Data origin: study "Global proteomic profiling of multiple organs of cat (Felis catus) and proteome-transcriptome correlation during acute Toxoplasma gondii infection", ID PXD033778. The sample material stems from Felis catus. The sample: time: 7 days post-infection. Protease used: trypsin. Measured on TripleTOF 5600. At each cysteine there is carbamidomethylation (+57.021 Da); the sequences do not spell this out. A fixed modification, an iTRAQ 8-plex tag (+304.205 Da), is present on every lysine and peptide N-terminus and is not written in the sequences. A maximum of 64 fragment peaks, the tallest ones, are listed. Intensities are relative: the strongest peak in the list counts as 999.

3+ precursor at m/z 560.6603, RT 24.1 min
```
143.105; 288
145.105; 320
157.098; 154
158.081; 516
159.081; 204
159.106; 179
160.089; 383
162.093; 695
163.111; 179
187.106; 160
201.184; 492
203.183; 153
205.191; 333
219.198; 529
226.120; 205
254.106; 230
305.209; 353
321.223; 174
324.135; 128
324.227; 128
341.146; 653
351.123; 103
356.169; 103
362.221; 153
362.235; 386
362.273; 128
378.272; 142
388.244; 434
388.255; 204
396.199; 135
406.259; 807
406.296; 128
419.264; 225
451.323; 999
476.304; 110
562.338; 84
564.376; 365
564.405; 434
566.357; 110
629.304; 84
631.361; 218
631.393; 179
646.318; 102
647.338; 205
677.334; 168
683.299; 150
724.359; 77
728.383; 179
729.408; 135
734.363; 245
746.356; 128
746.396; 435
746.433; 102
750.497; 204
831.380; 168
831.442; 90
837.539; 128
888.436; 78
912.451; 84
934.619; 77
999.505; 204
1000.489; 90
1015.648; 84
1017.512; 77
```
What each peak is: 305.209: cleaved tag; 341.146: internal PQD; 378.272: a1; 406.259: b1; 419.264: y5²⁺; 451.323: y1; 564.405: y2; 631.361: b3; 728.383: b4-H2O; 746.396: b4; 750.497: y4; 837.539: y5; 999.505: b7-H2O; 1000.489: b7-NH3; 1017.512: b7
Call: TPQDPSSVLK
Posterior probability: 0.99
Modifications: only the fixed ones | Elemental formula: C60[13C]14H126N18[15N]2O23 | Calculated monoisotopic mass: 1678.9715 Da | Error: -7.4 ppm | Share of listed intensity explained: 34% | Bonds covered: 8 of 9 | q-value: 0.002 | Observed mass: 1678.959 Da